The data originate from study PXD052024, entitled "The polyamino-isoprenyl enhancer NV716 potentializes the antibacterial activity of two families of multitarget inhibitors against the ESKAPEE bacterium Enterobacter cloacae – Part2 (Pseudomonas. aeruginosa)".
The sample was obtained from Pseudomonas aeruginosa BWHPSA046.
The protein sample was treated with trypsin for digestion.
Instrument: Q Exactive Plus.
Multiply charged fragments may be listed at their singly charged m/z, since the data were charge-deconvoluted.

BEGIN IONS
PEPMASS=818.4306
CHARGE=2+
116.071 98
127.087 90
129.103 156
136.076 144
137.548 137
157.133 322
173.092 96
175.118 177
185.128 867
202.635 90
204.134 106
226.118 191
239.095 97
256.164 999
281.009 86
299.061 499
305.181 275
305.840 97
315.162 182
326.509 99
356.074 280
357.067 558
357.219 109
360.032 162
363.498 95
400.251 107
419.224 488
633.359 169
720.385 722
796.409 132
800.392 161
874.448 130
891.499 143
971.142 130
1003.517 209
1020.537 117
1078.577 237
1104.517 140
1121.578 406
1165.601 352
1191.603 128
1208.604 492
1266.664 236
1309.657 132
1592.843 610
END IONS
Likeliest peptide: ALAATSTEK[Carbamyl]STINTGK
Certainty: very likely, 90%
Other possibilities: none close
Elemental formula: C67H118N20O27
Calculated monoisotopic mass: 1634.8475 Da
Bonds covered: 12 of 15
Stretches of unproven order: A1-L2, T11-I12, G15-K16
Annotated peaks:
y2	204.13
y3	305.18
y4	419.22
y6	633.36
y7	720.39
y8	891.50
y9	1020.54
y10	1121.58
y11	1208.60
y12	1309.66
b2	185.13
b3	256.16
b10	1003.52
y1-H2O	129.10
y8-NH3	874.45
y11-NH3	1191.60
a2	157.13
int. AT	173.09